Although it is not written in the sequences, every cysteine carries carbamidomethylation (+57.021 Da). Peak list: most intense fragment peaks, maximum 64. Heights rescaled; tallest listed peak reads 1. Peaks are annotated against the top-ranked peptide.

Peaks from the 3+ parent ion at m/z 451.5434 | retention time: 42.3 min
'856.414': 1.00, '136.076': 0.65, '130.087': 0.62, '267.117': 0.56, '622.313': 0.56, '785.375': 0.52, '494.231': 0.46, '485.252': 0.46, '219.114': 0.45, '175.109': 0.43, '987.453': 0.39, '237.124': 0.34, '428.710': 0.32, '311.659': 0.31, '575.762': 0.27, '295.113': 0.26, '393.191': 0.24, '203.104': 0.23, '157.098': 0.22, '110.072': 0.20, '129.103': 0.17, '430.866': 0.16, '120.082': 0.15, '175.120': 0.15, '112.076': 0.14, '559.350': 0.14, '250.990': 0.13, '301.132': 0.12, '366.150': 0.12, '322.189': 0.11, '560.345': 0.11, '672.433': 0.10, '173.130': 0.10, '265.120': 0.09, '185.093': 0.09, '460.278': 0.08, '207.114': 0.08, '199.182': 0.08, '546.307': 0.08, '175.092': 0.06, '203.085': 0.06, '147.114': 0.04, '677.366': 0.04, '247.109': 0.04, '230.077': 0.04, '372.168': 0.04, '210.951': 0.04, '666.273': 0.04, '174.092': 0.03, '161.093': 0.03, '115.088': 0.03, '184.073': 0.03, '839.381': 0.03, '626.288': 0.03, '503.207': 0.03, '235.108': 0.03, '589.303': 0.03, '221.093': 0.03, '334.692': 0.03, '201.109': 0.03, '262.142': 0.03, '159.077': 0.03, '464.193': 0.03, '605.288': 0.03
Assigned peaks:
  175.120 y1
  322.189 y2
  485.252 y3
  622.313 y4
  311.659 y4(2+)
  785.375 y5
  393.191 y5(2+)
  856.414 y6
  428.710 y6(2+)
  987.453 y7
  494.231 y7(2+)
  575.762 y8(2+)
  626.288 y9(2+)
  203.104 b2
  605.288 y4-NH3
  839.381 y6-NH3
  185.093 b2-H2O
  175.109 a2
  175.092 internal MA-CO
  203.085 internal MA
  207.114 internal AY-CO
  235.108 internal AY
  237.124 internal TY-CO
  247.109 internal TY-H2O
  265.120 internal TY
  267.117 internal YM-CO
  295.113 internal YM
  301.132 internal YH
  366.150 internal YMA
  372.168 internal AYH
  464.193 internal YHY
  503.207 internal MAYH
  110.072 immonium H
  120.082 immonium F
  136.076 immonium Y
Suggested sequence: TTYMAYHYFR (99%)
Mods: none
Precursor error: +4.7 ppm
Share of listed intensity explained: 73%
Protein match: tRNA-splicing endonuclease subunit Sen2 (TSEN2, Q8NCE0)
Position in protein: 341-350
Organism: Homo sapiens

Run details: Sample source (organism): Homo sapiens. Digestion protease: trypsin. Frag. method: HCD.